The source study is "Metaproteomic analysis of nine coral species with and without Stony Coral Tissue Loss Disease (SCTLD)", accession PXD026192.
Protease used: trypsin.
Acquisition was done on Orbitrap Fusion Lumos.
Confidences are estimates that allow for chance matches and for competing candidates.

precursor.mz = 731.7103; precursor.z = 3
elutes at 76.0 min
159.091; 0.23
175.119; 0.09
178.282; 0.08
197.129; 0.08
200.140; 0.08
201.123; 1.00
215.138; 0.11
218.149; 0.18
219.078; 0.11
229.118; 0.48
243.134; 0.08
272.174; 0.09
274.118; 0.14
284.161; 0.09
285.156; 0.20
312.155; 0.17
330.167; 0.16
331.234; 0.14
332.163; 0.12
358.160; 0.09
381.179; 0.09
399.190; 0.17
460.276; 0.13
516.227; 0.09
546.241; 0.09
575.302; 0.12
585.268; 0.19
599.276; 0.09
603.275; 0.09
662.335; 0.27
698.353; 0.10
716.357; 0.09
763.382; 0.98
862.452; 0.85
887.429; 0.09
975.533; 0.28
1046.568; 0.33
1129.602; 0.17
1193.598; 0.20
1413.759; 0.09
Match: DLTSWINGIM[+15.9949]ALVTSDELAK [0.99]
Elemental formula: C96H157N23O33S
Theoretical neutral mass: 2192.1035 Da
Precursor mass error: +2.5 ppm
Bonds covered: 15 of 19
Stretches of unproven order: D1-L2, S4-W5, N7-G8, A19-K20
Peaks accounted for: [(201.123, "a2"), (763.382, "y7"), (862.452, "y8"), (229.118, "b2"), (1046.568, "y10"), (975.533, "y9"), (662.335, "y6"), (159.091, "imm. W"), (285.156, "int ING"), (1193.598, "y11"), (585.268, "b5-H2O"), (218.149, "y2"), (312.155, "b3-H2O"), (1129.602, "y11-CH4SO"), (399.190, "b4-H2O"), (330.167, "b3"), (331.234, "y3"), (274.118, "int SW"), (460.276, "y4"), (575.302, "y5"), (332.163, "int IM[+15.9949]A"), (219.078, "int M[+15.9949]A"), (215.138, "int LT"), (698.353, "b6-H2O"), (603.275, "b5"), (887.429, "b8"), (358.160, "int DEL"), (716.357, "b6"), (1413.759, "y14-CH4SO"), (200.140, "y2-H2O"), (243.134, "int EL"), (197.129, "int LT-H2O")]